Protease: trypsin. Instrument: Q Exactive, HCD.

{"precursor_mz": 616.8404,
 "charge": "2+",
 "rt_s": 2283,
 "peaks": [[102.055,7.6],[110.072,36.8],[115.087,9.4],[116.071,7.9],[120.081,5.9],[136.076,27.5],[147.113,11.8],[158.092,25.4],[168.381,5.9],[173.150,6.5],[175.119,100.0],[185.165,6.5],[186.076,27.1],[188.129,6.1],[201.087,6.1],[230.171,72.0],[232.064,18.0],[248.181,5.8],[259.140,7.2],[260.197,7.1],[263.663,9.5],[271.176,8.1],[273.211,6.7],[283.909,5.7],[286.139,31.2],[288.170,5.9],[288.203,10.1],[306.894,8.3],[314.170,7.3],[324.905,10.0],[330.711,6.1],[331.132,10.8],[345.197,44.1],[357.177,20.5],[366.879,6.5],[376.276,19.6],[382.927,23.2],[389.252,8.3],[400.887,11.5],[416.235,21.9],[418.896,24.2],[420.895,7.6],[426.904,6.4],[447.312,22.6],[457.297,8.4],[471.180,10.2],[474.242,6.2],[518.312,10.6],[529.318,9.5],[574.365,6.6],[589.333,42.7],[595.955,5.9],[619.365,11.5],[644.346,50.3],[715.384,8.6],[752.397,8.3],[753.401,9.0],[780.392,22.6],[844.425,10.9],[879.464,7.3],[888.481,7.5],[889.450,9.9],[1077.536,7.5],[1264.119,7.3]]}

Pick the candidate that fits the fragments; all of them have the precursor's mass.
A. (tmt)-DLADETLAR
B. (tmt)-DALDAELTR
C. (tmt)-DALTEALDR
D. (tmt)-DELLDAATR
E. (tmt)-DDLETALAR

B, (tmt)-DALDAELTR. b and y ions that find a matching peak: 6 for A, 10 for B, 5 for C, 4 for D and 3 for E.

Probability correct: 0.99
Annotation:
175.12: y1
230.17: cleaved tag
644.35: b4
345.20: b1
589.33: y5
158.09: y1-17
416.24: b2
844.43: b6
529.32: b3
715.38: b5
389.25: y3
102.06: immonium E
888.48: y8
314.17: internal AEL
259.14: y2-17